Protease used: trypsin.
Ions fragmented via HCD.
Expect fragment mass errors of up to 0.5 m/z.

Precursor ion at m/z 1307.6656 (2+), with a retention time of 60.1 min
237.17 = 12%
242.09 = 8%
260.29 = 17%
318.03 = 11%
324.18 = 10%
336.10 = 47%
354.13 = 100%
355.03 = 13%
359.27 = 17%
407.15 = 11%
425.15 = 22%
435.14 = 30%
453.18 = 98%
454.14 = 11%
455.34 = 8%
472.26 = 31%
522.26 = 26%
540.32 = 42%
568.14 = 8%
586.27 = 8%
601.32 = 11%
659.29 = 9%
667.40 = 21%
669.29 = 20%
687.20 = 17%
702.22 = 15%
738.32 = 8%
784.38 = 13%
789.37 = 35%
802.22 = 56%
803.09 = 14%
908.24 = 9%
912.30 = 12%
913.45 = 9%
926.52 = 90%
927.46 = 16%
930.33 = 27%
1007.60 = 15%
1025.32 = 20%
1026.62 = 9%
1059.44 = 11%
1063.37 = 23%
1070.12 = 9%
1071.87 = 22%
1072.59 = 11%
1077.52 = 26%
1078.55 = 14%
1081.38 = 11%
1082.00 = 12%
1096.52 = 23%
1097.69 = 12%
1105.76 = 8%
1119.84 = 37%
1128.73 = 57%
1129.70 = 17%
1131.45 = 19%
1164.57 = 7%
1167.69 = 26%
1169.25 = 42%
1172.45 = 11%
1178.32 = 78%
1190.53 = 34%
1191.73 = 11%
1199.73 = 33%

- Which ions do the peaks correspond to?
    242.09 y2-H2O
  260.29 y2
  336.10 b3-H2O
  354.13 b3
  355.03 b3 iso1
  359.27 y3
  425.15 a4
  435.14 b4-H2O
  453.18 b4
  454.14 b4 iso1
  472.26 y4
  522.26 b5-H2O
  540.32 b5
  601.32 y5
  659.29 a6
  669.29 b6-H2O
  687.20 b6
  702.22 y6
  784.38 b7-H2O
  789.37 y7
  802.22 b7
  803.09 b7 iso1
  912.30 b8-H2O
  926.52 y8
  927.46 y8 iso1
  930.33 b8
  1007.60 y9-H2O or b18^2
  1059.44 b9-H2O
  1077.52 b9
  1078.55 b9 iso1
  1096.52 y10
  1097.69 y10 iso1
  1128.73 b20^2
  1167.69 y11
  1172.45 b10-H2O
  1178.32 b21^2
  1190.53 b10
  1199.73 y21^2

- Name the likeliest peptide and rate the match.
  ESHVSFDQFLEQAAVHSTELVLK
Certainty: 99%